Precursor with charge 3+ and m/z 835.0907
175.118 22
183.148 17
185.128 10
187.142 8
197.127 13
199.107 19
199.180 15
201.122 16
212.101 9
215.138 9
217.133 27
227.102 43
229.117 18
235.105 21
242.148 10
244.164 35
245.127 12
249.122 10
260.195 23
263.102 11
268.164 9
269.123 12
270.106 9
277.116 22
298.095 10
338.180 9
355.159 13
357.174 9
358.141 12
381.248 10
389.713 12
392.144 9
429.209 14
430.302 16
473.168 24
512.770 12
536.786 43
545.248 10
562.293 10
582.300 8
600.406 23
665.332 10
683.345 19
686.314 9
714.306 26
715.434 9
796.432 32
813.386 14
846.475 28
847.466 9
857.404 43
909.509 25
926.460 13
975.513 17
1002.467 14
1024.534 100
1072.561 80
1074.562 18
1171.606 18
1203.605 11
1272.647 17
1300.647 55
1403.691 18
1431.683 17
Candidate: ERPQATILDFEMPEMDGLAVLK
Probability: 99%
Chemical formula: C110H179N27O35S2
Error: +0.2 ppm
Share of listed intensity explained: 70%
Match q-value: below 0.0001
Species: Nitrospira moscoviensis
Order not shown by the fragments: E1-A5, G17-L18, A19-V20, L21-K22
Peak assignments:
175.118 22 none
183.148 17 none
185.128 10 internal-LA
187.142 8 internal-TI-CO
197.127 13 internal-TI-H2O
199.107 19 internal-PE-CO
199.180 15 none
201.122 16 internal-LD-CO
212.101 9 none
215.138 9 internal-TI
217.133 27 none
227.102 43 internal-PE
229.117 18 internal-LD
235.105 21 internal-DF-CO
242.148 10 internal-GLA
244.164 35 none
245.127 12 none
249.122 10 internal-FE-CO
260.195 23 y2
263.102 11 internal-DF
268.164 9 none
269.123 12 b2-NH3
270.106 9 none
277.116 22 internal-FE
298.095 10 none
338.180 9 none
355.159 13 none
357.174 9 internal-DGLA
358.141 12 internal-EMP
381.248 10 none
389.713 12 b7-H2O(2+)
392.144 9 internal-DFE
429.209 14 none
430.302 16 y4
473.168 24 internal-PEMD
512.770 12 b9(2+)
536.786 43 y10(2+)
545.248 10 none
562.293 10 none
582.300 8 b5
600.406 23 y6
665.332 10 b6-H2O
683.345 19 b6
686.314 9 none
714.306 26 none
715.434 9 y7
796.432 32 b7
813.386 14 none
846.475 28 y8
847.466 9 none
857.404 43 none
909.509 25 b8
926.460 13 none
975.513 17 y9
1002.467 14 none
1024.534 100 b9
1072.561 80 y10
1074.562 18 none
1171.606 18 b10
1203.605 11 y11
1272.647 17 a11
1300.647 55 b11
1403.691 18 a12
1431.683 17 b12

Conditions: Taxon: Nitrospira moscoviensis. The sample: run type: fraction series; strain: M-1; genome: NZ_CP011801.1; material: cells; medium: NOB mineral salts medium with nitrite; setting: membrane bioreactor, steady state; extract: soluble protein fraction, high pH reversed-phase fractionated; fraction: high pH fraction 6. Peptides were generated by digestion with trypsin. Measured on Q Exactive.